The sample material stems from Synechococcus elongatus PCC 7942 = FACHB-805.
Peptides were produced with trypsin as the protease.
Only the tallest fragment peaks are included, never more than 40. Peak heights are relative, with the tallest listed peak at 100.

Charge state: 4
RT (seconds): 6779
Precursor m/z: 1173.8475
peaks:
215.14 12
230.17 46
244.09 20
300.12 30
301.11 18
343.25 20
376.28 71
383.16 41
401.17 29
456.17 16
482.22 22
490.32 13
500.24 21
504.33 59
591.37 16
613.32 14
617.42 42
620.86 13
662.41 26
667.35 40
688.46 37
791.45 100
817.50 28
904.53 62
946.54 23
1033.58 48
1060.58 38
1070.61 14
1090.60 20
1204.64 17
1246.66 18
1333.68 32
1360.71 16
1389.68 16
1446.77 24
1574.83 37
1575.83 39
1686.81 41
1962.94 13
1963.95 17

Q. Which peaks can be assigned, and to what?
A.
376.28 y1
504.33 y2
617.42 y3
688.46 y4
817.50 y5
946.54 y6
1060.58 y7
1246.66 y8
1360.71 y9
1962.94 y14
343.25 b1
490.32 b2
591.37 b3
662.41 b4
791.45 b5
904.53 b6
1033.58 b7
1090.60 b8
1204.64 b9
1333.68 b10
1446.77 b11
1574.83 b12
215.14 LT internal
244.09 NE internal
300.12 PSD internal
301.11 EGN internal
401.17 PSDT internal
456.17 PDNE internal
500.24 PSDTV internal
613.32 PSDTVL internal
230.17 cleaved tag
1575.83 b12 iso1
1963.95 y14 iso1

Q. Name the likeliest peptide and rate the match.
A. [TMT6plex]-IFTAEIEGNELQPSDTVLTLDVDPDNEFNWNEEALQK[TMT6plex] (confidence 90%)

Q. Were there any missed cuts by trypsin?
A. No missed cleavages.

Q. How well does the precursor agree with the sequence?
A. Calc. m/z 1173.8366, error +9.3 ppm.